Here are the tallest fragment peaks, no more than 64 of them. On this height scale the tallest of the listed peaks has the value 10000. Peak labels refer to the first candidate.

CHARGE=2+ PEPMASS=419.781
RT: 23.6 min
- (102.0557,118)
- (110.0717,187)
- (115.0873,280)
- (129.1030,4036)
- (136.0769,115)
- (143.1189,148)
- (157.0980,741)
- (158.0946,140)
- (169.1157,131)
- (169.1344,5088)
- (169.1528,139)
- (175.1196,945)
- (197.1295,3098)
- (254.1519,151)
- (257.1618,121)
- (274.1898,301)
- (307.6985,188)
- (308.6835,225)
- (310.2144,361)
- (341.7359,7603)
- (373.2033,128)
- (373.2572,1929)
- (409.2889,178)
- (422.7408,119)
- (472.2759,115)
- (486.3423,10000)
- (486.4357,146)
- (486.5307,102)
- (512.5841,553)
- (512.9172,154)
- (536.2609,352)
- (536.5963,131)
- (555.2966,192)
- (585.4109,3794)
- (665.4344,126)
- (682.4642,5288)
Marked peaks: 175.12 is y1 +R, 274.19 is y2 +V, 373.26 is y3 +V, 486.34 is y4 +I, 585.41 is y5 +V, 682.46 is y6 +P, 341.74 is y6^2+, 157.10 is b2 +GV, 254.15 is b3 +P, 158.09 is y1-NH3, 257.16 is y2-NH3, 665.43 is y6-NH3, 129.10 is a2, 169.13 is internal VP-CO, 197.13 is internal VP, 310.21 is internal PVI
Potential peptides: {"GVPVIVVR": 0.99}
Molecular formula: C39H71N11O9; Explained intensity: 92%; Backbone bonds with an ion: 6 of 7; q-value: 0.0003; Protein: AAA domain-containing protein (C3Y92_09495, A0A4P6HJQ3); Protein positions: 300-307; Stretches of unproven order: G1-V2

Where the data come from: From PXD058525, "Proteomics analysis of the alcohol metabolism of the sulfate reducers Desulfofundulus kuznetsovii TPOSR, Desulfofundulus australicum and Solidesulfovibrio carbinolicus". Mid-exponential cells pelleted, sonicated, reduced (DTT), urea-denatured, acrylamide-alkylated, protein aggregation capture on magnetic beads, on-bead trypsin digestion, C8 cleanup; label-free nLC-MS/MS on Orbitrap Exploris 480. Sample conditions: material: cells; genotype: wild type; treatment: electron donor: methanol; dose: 20 mM; medium: sulfate basal medium with cobalt and vitamin B12; time: mid-exponential phase. The protease here was trypsin. Acquisition: HCD on Orbitrap Exploris 480.